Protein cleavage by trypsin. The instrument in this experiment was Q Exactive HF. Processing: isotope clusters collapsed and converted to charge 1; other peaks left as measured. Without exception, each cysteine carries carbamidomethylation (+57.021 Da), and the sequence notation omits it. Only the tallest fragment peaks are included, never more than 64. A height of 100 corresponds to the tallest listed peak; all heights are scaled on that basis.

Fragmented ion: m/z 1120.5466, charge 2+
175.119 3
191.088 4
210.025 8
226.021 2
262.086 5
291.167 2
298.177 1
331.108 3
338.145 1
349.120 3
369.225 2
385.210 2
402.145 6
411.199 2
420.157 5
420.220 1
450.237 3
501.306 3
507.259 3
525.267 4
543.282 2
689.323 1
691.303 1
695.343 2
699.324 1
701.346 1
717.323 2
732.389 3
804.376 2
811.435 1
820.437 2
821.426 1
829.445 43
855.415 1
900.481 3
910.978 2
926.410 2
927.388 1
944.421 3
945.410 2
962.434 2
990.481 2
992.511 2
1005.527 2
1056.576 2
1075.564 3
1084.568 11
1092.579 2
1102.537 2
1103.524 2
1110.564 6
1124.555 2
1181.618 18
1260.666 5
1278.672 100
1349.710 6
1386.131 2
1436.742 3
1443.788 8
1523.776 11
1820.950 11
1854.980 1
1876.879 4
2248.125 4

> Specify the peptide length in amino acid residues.
24 residues long.

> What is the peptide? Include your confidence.
* M[Oxidation]NSAPSISSAPPPSAPPASSVSGK: 99%

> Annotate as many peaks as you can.
1278.672 is y14 | 829.445 is y9 | 1181.618 is y13 | 1523.776 is y17 | 1820.950 is y20 | 1084.568 is y12 | 402.145 is b4-H2O | 1349.710 is y15 | 262.086 is b2 | 1260.666 is y14-H2O | 420.157 is b4 | 349.120 is b3 | 900.481 is y10 | 944.421 is b10-H2O | 331.108 is b3-H2O | 450.237 is int. PPPSA | 732.389 is y8 | 1436.742 is y16 | 962.434 is b10 | 385.210 is int. PSIS | 543.282 is int. PSISSA | 291.167 is y3 | 910.978 is y20++ | 717.323 is b7 | 298.177 is int. PSI | 811.435 is y9-H2O

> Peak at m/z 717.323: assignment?
m/z 717.323 is identified as b7, representing the first 7 residues (MNSAPSI), charge 1+.